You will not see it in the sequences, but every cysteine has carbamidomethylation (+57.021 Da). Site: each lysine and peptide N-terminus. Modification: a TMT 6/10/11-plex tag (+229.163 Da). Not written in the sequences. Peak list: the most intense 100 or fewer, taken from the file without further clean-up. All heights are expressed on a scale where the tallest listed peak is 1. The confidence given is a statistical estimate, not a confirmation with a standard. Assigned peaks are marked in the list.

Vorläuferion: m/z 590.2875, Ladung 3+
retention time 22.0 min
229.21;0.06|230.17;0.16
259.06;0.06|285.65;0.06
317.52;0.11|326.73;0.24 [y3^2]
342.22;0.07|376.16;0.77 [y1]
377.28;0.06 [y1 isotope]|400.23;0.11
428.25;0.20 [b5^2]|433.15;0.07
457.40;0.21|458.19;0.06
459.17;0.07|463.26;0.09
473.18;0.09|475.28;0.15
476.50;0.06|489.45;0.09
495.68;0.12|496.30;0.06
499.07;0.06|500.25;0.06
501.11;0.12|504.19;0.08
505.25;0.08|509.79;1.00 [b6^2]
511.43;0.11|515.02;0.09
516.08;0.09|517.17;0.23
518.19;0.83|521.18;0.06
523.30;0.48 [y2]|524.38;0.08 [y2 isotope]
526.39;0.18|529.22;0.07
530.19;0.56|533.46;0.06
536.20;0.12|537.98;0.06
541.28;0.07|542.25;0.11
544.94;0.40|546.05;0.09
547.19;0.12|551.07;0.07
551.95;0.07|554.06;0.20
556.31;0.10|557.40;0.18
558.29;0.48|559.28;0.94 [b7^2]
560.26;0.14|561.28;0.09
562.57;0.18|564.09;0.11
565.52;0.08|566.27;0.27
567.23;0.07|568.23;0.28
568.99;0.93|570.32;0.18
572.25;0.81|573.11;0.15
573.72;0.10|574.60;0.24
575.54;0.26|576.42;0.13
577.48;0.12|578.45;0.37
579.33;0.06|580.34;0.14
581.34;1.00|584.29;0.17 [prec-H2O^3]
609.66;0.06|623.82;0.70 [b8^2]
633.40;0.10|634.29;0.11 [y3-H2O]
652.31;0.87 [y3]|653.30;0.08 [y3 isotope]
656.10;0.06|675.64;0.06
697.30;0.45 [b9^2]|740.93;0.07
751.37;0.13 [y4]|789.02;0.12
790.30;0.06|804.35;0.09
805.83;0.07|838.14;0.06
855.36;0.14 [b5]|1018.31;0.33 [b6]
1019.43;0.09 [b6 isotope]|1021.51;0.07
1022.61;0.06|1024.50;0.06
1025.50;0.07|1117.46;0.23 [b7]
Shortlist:
1) HDEEDYVEM(ox)K (prob. 99%)
Mods: oxidation on M9; Molecular formula: C70[13C]8H119N15[15N]2O27S; Calculated mass: 1767.8391 Da; Explained intensity: 35%; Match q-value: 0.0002; Protein: Sin3 histone deacetylase corepressor complex component SDS3 (SUDS3, Q9H7L9); Observed mass: 1767.841 Da; Residues the ladder does not order: H1-D5

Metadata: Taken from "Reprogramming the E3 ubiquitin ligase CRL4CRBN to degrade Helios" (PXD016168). The origin of the sample is Homo sapiens. The peptides result from digestion with trypsin. Instrument and fragmentation method: Orbitrap Fusion Lumos, CID. Low-resolution MS/MS; allow 0.5 m/z on fragment masses.